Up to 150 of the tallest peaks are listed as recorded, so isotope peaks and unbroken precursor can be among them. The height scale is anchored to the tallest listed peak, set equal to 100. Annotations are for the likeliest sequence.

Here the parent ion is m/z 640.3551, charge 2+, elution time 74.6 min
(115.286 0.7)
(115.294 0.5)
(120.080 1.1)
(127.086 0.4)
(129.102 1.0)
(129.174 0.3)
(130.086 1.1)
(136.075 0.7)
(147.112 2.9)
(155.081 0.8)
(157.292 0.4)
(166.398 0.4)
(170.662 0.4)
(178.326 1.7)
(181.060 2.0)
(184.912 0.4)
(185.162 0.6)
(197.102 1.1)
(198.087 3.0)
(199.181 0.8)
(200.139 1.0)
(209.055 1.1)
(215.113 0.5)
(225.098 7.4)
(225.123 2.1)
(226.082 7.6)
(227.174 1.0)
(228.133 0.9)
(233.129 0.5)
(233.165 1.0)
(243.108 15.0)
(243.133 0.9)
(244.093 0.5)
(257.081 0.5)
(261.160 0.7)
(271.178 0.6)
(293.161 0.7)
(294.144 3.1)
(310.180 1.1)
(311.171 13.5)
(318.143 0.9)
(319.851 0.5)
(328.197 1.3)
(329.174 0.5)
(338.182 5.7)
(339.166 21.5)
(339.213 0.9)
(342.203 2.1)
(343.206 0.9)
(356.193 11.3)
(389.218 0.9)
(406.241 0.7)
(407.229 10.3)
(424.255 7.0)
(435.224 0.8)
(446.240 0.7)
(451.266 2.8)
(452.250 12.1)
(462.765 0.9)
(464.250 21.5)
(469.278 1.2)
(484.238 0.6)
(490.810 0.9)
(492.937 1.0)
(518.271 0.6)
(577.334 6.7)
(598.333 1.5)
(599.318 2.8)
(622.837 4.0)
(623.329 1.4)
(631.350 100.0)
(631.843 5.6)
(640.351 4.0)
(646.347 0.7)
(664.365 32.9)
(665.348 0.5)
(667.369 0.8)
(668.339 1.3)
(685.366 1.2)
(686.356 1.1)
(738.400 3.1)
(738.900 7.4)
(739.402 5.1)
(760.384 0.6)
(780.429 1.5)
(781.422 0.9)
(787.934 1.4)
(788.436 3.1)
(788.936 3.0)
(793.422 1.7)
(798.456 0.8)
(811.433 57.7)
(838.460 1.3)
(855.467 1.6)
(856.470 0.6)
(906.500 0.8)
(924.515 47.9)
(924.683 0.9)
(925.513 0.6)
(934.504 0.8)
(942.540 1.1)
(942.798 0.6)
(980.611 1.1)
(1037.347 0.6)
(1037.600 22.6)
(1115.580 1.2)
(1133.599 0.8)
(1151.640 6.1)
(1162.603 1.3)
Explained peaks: 120.08 [imm(F)]; 127.09 [int GP-CO]; 129.10 [y1-H2O]; 130.09 [y1-NH3]; 136.08 [imm(Y)]; 147.11 [y1]; 155.08 [int GP]; 199.18 [int IL-CO]; 200.14 [int NI-CO]; 215.11 [a2]; 225.10 [b2-H2O]; 226.08 [b2-NH3]; 227.17 [int IL]; 228.13 [int NI]; 233.17 [int LF-CO]; 243.11 [b2]; 261.16 [int LF]; 318.14 [int GPY]; 328.20 [a3]; 338.18 [b3-H2O]; 339.17 [b3-NH3]; 356.19 [b3]; 389.22 [y3-H2O]; 407.23 [y3]; 446.24 [y4-H2O]; 451.27 [b4-H2O]; 452.25 [b4-NH3]; 462.77 [y8^2]; 464.25 [y4]; 469.28 [b4]; 577.33 [y5]; 598.33 [b5-H2O]; 599.32 [b5-NH3]; 631.35 [p-H2O^2]; 631.84 [p-NH3^2]; 640.35 [p^2]; 664.37 [y6]; 685.37 [b6-H2O]; 686.36 [b6-NH3]; 793.42 [y7-H2O]; 798.46 [b7-H2O]; 811.43 [y7]; 855.47 [b8-H2O]; 856.47 [b8-H2O isotope]; 906.50 [y8-H2O]; 924.52 [y8]; 925.51 [y8 isotope]; 1037.60 [y9]; 1115.58 [b10-H2O]; 1133.60 [b10]; 1151.64 [y10]
ID: QNILFSIGPYK
How sure: 99%
Elemental formula: C61H94N14O16; Calculated mass: 1278.6972 Da; Intensity explained: 82%; Observed mass: 1278.696 Da

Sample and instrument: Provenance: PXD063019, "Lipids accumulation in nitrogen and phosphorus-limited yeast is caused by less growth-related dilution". Species in the dataset: Yarrowia lipolytica and Rhodotorula toruloides. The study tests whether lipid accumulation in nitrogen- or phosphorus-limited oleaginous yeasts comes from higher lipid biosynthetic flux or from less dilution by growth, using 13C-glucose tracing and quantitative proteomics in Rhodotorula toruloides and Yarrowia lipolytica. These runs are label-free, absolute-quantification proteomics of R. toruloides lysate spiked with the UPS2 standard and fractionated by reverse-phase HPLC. The sample: strain: IFO0880; material: cells; method: label-free data-dependent acquisition, Orbitrap Fusion Lumos. Protease: trypsin. Acquired with HCD fragmentation.